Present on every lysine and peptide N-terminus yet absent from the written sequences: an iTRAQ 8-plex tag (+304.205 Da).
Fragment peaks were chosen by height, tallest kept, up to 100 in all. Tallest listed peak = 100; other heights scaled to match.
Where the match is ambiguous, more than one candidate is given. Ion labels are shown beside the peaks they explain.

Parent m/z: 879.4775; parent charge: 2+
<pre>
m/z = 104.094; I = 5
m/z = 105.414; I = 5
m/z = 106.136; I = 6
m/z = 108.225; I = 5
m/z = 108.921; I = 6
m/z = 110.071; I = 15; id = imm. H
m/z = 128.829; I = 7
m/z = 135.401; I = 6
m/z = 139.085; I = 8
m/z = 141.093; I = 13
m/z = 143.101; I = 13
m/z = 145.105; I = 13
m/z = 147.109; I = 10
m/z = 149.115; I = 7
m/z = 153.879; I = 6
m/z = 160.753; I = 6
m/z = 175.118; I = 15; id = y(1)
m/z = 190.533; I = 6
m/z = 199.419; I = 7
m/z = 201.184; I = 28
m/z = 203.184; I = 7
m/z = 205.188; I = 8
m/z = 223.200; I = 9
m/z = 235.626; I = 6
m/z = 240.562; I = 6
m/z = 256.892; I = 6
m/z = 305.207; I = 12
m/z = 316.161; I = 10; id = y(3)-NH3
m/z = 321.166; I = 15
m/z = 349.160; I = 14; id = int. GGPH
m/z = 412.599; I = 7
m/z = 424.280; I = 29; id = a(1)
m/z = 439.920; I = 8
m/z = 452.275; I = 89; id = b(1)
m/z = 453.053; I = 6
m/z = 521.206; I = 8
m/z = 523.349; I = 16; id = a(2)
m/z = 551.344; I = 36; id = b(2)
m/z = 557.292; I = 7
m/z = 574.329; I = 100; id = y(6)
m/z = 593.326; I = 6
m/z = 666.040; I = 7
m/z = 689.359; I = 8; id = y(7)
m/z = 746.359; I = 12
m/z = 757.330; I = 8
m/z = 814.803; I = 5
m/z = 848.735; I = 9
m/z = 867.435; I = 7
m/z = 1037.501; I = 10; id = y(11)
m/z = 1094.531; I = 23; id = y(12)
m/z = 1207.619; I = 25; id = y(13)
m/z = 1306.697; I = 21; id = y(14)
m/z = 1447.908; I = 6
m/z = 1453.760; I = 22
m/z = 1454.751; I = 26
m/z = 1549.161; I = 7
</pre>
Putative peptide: FVIGGPHGDAGLTGR (confidence 99%)
Formula: C71[13C]7H124N23[15N]O22
Monoisotopic mass: 1756.9527 Da
Precursor mass error: -7.0 ppm
Share of listed intensity explained: 52%
Bond coverage: 7 of 14
From protein: S-adenosylmethionine synthase (PHATRDRAFT_bd913, B7S466)
Residues: 237-251
Species: Phaeodactylum tricornutum
Measured neutral mass: 1756.940 Da

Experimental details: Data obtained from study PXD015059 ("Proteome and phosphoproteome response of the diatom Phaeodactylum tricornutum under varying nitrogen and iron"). Origin (species): Phaeodactylum tricornutum. Sample conditions: material: cells. Proteolytic enzyme: trypsin. Mass spectrometer: LTQ Orbitrap Velos.